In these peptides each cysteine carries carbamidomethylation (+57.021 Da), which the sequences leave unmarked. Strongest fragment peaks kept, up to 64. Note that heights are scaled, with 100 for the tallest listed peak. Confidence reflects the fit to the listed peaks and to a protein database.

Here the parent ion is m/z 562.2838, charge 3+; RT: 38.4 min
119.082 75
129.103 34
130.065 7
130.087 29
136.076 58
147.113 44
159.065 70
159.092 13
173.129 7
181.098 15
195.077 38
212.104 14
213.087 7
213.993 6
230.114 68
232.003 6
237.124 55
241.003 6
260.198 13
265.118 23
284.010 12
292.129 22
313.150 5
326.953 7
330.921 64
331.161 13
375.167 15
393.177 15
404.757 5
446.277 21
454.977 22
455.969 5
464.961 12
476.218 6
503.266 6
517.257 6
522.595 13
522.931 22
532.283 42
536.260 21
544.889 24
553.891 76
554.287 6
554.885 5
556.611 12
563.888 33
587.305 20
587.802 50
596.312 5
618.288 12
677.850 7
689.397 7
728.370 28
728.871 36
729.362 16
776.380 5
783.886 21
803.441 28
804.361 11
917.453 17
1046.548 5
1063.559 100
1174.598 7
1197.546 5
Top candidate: TQTYQPYNKDWIK [high]
Modified residues: none; Precursor mass error: +2.3 ppm; Share of listed intensity explained: 57%; Bond coverage: 9 of 12; From protein: Enhancer of rudimentary homolog (ERH, P84090); Taxon: Homo sapiens
Peak labels:
119.082 75 n/a
129.103 34 y1-H2O
130.065 7 n/a
130.087 29 y1-NH3
136.076 58 imm Y
147.113 44 y1
159.065 70 n/a
159.092 13 imm W
173.129 7 n/a
181.098 15 n/a
195.077 38 n/a
212.104 14 b2-H2O
213.087 7 b2-NH3
213.993 6 n/a
230.114 68 b2
232.003 6 n/a
237.124 55 int(TY-CO)
241.003 6 n/a
260.198 13 y2
265.118 23 int(TY)
284.010 12 n/a
292.129 22 int(YQ)
313.150 5 b3-H2O
326.953 7 n/a
330.921 64 n/a
331.161 13 b3
375.167 15 int(PYN)
393.177 15 int(QTY)
404.757 5 n/a
446.277 21 y3
454.977 22 n/a
455.969 5 n/a
464.961 12 n/a
476.218 6 b4-H2O
503.266 6 int(PYNK)
517.257 6 n/a
522.595 13 n/a
522.931 22 n/a
532.283 42 y8++
536.260 21 n/a
544.889 24 n/a
553.891 76 n/a
554.287 6 n/a
554.885 5 n/a
556.611 12 precursor-NH3+++
563.888 33 n/a
587.305 20 y9-H2O++
587.802 50 y9-NH3++
596.312 5 y9++
618.288 12 int(PYNKD)
677.850 7 y10++
689.397 7 y5
728.370 28 y11++
728.871 36 y11++ isotope
729.362 16 n/a
776.380 5 n/a
783.886 21 y12-NH3++
803.441 28 y6
804.361 11 n/a
917.453 17 n/a
1046.548 5 n/a
1063.559 100 y8
1174.598 7 y9-NH3
1197.546 5 n/a

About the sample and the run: The sample material stems from Homo sapiens. Fragmentation | HCD.